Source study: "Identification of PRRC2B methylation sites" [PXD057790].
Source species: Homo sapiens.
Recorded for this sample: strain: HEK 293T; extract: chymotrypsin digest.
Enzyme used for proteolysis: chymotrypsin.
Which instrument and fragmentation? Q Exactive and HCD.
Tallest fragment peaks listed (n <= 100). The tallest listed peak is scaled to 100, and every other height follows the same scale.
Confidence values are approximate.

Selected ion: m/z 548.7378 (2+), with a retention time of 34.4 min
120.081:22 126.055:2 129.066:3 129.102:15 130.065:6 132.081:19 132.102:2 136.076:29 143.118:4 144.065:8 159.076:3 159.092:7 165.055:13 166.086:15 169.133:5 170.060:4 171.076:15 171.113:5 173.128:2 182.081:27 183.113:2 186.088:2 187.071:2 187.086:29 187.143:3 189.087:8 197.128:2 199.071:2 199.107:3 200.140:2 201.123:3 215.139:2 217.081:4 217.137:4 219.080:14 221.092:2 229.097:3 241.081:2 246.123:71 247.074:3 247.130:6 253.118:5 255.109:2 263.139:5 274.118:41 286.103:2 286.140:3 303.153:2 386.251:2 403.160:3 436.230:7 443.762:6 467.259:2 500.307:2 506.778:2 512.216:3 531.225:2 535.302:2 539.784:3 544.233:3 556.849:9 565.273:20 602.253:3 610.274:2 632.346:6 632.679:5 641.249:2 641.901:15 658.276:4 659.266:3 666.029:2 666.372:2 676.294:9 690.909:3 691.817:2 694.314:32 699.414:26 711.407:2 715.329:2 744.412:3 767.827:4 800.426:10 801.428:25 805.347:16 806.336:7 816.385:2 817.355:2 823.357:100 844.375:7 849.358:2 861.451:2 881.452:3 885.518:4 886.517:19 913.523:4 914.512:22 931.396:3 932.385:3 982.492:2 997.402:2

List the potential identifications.
SWEEERNF (99%)

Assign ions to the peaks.
166.09 y1+ | 436.23 y3+ | 565.27 y4+ | 694.31 y5+ | 823.36 y6+ | 274.12 b2+ | 403.16 b3+ | 817.36 b6+ | 931.40 b7+ | 805.35 y6-H2O+ | 806.34 y6-NH3+ | 246.12 a2+ | 544.23 int EEER | 120.08 imm. F | 159.09 imm. W

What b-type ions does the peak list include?
b2, b3, b6 and b7.